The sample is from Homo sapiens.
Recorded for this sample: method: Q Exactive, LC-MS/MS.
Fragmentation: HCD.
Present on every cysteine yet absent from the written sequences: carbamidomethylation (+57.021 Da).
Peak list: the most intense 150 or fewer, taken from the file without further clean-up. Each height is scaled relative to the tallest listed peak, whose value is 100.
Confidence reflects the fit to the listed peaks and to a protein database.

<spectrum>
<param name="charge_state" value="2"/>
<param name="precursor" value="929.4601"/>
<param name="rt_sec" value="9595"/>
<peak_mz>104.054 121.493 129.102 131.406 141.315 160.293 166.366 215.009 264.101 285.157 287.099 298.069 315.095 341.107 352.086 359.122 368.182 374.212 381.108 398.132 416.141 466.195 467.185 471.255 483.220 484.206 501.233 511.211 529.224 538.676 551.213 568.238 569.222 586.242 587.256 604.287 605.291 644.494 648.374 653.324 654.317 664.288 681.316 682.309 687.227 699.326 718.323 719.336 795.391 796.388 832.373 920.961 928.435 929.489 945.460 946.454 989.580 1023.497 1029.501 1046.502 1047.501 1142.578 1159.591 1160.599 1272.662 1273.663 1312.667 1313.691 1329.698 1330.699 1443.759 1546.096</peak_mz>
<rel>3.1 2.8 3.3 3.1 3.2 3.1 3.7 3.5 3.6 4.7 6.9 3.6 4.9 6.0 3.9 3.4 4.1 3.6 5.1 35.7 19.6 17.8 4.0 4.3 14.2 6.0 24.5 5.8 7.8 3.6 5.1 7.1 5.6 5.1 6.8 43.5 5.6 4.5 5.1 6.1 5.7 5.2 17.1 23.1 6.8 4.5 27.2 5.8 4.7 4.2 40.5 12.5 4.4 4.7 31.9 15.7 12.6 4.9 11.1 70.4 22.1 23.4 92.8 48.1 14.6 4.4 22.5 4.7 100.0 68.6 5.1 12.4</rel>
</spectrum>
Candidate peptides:
1. EDNGIGILTLNNPSRMN, secure
Mods: none; Calculated mass: 1856.9051 Da; Error: +0.3 ppm; Share of listed intensity explained: 79%; Backbone bonds with an ion: 11 of 16; Protein match: Ethylmalonyl-CoA decarboxylase (ECHDC1, Q9NTX5); Protein positions: 60-76; Observed mass: 1856.906 Da
Peak annotations:
- 104.054: immonium M
- 264.101: y(2)+
- 285.157: int(NGI)
- 287.099: int(DNG)
- 341.107: b(3)-H2O+
- 359.122: b(3)+
- 398.132: b(4)-H2O+
- 416.141: b(4)+
- 501.233: a(5)+
- 511.211: b(5)-H2O+
- 529.224: b(5)+
- 568.238: b(6)-H2O+
- 569.222: b(6)-NH3+
- 586.242: b(6)+
- 587.256: y(5)-NH3+
- 604.287: y(5)+
- 605.291: y(5)+ M+1
- 681.316: b(7)-H2O+
- 682.309: b(7)-NH3+
- 699.326: b(7)+
- 718.323: y(6)+
- 795.391: b(8)-NH3+
- 796.388: b(8)-NH3+ M+1
- 832.373: y(7)+
- 920.961: prec-NH3++
- 945.460: y(8)+
- 1046.502: y(9)+
- 1047.501: y(9)+ M+1
- 1142.578: y(10)-NH3+
- 1159.591: y(10)+
- 1160.599: y(10)+ M+1
- 1272.662: y(11)+
- 1273.663: y(11)+ M+1
- 1312.667: y(12)-NH3+
- 1329.698: y(12)+
- 1330.699: y(12)+ M+1